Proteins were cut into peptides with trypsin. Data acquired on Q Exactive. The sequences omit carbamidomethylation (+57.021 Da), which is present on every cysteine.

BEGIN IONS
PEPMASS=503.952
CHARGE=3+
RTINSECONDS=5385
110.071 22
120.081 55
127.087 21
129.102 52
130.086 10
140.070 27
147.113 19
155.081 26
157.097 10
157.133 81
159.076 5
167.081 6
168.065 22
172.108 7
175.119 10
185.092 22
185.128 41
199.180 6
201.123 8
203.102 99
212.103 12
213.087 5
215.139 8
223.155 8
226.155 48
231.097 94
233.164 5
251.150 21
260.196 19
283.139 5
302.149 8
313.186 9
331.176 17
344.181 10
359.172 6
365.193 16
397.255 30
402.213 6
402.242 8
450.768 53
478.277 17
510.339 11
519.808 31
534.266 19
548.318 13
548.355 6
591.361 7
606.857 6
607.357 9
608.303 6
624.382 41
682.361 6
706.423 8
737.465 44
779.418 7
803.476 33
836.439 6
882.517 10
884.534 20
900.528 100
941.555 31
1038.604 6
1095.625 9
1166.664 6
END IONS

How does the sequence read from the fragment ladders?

The 3+ precursor ion, m/z 503.952, has neutral mass 1508.834 Da.

y series read C-terminus first; origin at water plus a proton (19.018):
y1 147.113: +128.095 = K
y2 260.196: +113.083 = L/I
y3 397.255: +137.059 = H
y4 510.339: +113.084 = L/I
y5 624.382: +114.043 = N
y6 737.465: +113.083 = L/I
y7 884.534: +147.069 = F
y8 941.555: +57.021 = G
y9 1038.604: +97.049 = P
y10 1095.625: +57.021 = G
y11 1166.664: +71.039 = A
Last y -> MH+ (whole peptide): 343.18 = an unread stretch

b-ion series, N-terminus onward, starting at 1.007 (a proton):
b2 231.097: +230.090 = a gap (could be E + T, or M + V, in either order)
b3 344.181: +113.084 = L/I

Reading, N- to C-terminus: <230.090>LAGPGFLNLHLK (unresolved stretches are given as masses). Mass does not tell L from I, so L stands for either.

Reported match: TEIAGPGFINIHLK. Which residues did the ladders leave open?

Gap 230.090 -> TE (230.090)
Peptide mass: 1508.835 Da (calculated).

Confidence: 0.99
What each peak is:
110.071,imm. H
120.081,imm. F
127.087,internal GP-CO
129.102,y1-H2O
130.086,y1-NH3
147.113,y1
155.081,internal GP
203.102,a2
212.103,internal GPG
213.087,b2-H2O
223.155,internal IH-CO
231.097,b2
251.150,internal IH
260.196,y2
283.139,internal AGPG
302.149,internal PGF
344.181,b3
359.172,internal GPGF
365.193,internal NIH
397.255,y3
478.277,internal INIH
510.339,y4
519.808,y9(2+)
548.318,y10(2+)
607.357,y5-NH3
608.303,b7-H2O
624.382,y5
737.465,y6
884.534,y7
941.555,y8
1038.604,y9
1095.625,y10
1166.664,y11
Probable second peptide in the scan: ALLSPKPPGTFLLR (3+, m/z 503.98): y1 175.119, b2 185.128, y4 548.355, y6 706.423, y7 803.476, y8 900.528